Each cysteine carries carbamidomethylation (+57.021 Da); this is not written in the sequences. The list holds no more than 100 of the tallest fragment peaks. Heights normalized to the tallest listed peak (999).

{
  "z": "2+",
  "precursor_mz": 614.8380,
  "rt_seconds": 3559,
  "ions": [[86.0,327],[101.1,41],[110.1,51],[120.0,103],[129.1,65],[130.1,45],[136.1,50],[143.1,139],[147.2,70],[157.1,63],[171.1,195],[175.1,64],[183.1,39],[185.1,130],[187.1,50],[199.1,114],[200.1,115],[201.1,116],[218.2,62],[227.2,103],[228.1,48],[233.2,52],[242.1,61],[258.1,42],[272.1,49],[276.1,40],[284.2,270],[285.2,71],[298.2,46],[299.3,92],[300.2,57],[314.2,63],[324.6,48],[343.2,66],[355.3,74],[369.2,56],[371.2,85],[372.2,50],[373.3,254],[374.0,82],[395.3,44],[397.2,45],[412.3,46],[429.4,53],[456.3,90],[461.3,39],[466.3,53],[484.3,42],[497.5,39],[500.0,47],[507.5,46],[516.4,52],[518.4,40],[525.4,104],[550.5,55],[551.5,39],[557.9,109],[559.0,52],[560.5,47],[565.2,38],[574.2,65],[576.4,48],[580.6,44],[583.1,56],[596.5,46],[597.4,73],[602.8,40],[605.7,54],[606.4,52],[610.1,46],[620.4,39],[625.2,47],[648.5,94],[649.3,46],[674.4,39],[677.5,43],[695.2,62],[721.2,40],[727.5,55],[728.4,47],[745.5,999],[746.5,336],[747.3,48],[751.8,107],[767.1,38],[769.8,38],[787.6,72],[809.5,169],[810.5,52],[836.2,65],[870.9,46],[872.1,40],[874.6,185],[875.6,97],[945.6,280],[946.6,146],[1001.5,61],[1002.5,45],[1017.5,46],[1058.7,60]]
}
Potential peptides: {"GILAEPPQFTR": 0.99}
Modified residues: none
Calculated monoisotopic mass: 1227.6612 Da
Mass error: +0.2 ppm
Explained intensity: 41%
Measured neutral mass: 1227.661 Da
Stretches of unproven order: G1-I2, P7-T10
Annotated peaks: 86.0 imm. L/I; 171.1 b2; 175.1 y1; 284.2 b3; 355.3 b4; 373.3 y6^2; 466.3 b5-H2O; 648.5 y5; 649.3 y5 13C; 727.5 y6-H2O; 745.5 y6; 746.5 y6 13C; 874.6 y7; 875.6 y7 13C; 945.6 y8; 946.6 y8 13C; 1058.7 y9

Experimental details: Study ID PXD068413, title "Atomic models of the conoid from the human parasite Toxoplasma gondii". The sample was sourced from Toxoplasma gondii. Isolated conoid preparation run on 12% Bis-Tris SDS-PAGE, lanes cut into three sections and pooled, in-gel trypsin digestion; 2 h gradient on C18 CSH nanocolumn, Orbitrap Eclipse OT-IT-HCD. The proteins underwent trypsin digestion. MS/MS acquired on Orbitrap Eclipse. Low-resolution MS/MS; allow 0.5 m/z on fragment masses.